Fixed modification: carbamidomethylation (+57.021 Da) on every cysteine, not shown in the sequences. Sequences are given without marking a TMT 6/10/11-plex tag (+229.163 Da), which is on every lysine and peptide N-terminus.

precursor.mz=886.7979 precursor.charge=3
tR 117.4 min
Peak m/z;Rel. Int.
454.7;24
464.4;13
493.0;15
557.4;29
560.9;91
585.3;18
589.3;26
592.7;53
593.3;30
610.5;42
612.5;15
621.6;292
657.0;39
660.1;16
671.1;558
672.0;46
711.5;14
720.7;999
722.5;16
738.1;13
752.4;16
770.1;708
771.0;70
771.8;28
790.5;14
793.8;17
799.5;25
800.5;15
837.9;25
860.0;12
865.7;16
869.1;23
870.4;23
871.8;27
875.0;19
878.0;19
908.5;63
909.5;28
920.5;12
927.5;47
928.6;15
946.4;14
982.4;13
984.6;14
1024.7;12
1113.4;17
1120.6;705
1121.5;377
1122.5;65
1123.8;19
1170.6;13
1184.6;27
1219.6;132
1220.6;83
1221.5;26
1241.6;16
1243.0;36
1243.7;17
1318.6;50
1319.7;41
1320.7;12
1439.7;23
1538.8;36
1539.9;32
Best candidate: MVEPIQGEAGVVVPDPGYLM[Oxidation]GVR, leaning, 70% or MVEPIQGEAGVVVPDP[Oxidation]GYLMGVR, doubtful, 30%
Marked peaks for the first candidate:
- b12 2+, 720.7
- b13 2+, 770.1
- y10, 1120.6
- b11 2+, 671.1
- y10 isotope, 1121.5
- b10 2+, 621.6
- y11, 1219.6
- y10 2+, 560.9
- y11 isotope, 1220.6
- y8, 908.5
- y12, 1318.6
- b6, 927.5
- y11 2+, 610.5
- y12 isotope, 1319.7
- b13, 1538.8
- b13 isotope, 1539.9
- b9, 1184.6
- b3, 589.3
- b5, 799.5
- y16 2+, 837.9
- y8 2+, 454.7
- b12, 1439.7
- b5 isotope, 800.5
- b6 isotope, 928.6

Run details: Sample: Homo sapiens. Recorded for this sample: fraction: 2. Peptides were produced with trypsin as the protease. Which instrument and fragmentation? Orbitrap Fusion Lumos and CID. Fragments were measured at unit resolution, so match them within 0.5 m/z.